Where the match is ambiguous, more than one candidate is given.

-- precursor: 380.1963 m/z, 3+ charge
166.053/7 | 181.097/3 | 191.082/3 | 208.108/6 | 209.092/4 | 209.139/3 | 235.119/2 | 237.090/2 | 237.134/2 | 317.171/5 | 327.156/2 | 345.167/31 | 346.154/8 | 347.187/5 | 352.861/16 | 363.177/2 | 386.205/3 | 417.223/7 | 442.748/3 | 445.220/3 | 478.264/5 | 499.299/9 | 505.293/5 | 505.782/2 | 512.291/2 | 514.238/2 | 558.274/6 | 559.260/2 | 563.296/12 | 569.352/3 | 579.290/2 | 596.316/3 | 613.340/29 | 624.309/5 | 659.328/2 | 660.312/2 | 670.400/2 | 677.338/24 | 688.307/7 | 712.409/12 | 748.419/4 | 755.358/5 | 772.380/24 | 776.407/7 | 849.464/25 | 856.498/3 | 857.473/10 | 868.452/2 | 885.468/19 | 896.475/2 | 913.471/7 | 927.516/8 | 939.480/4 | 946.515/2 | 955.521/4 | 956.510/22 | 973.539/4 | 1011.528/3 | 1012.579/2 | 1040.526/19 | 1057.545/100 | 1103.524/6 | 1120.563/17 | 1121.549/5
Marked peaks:
166.053 → y1
237.090 → y2
563.296 → y5
677.338 → y6
776.407 → y7
913.471 → y8
363.177 → b3
973.539 → b9
499.299 → y5-CH4SO
613.340 → y6-CH4SO
660.312 → y6-NH3
712.409 → y7-CH4SO
849.464 → y8-CH4SO
946.515 → y9-CH4SO
208.108 → b2-H2O
209.092 → b2-NH3
345.167 → b3-H2O
346.154 → b3-NH3
445.220 → b4-NH3
558.274 → b5-H2O
559.260 → b5-NH3
772.380 → b7-NH3
386.205 → b7-H2O++
885.468 → b8-NH3
442.748 → b8-H2O++
955.521 → b9-H2O
956.510 → b9-NH3
478.264 → b9-H2O++
Proposed peptide: QPHVNGRLAM[Oxidation]
Reliability: firm
Mods: oxidation on M10
Intensity explained: 51%
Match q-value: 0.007
Protein match: Protein phosphatase Mn(2+)-dependent 1K (PPM1K, Q8N3J5)
Location: 251-260
Species: Homo sapiens
Precursor neutral mass: 1137.567 Da
Order not fixed by the main ion series: Q1-P2, G6-L8

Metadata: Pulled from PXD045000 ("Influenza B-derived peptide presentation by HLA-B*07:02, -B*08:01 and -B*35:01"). Species of origin: Homo sapiens. Sample details: strain: C1R.B*07:02; material: B-lymphoblastoid cells; genotype: transfected with HLA-B*07:02; treatment: uninfected; extract: HLA class I peptides immunopurified with W6/32 antibody; fraction: pool 2. There was no protease digestion in this experiment. What were the spectra measured on? Q Exactive.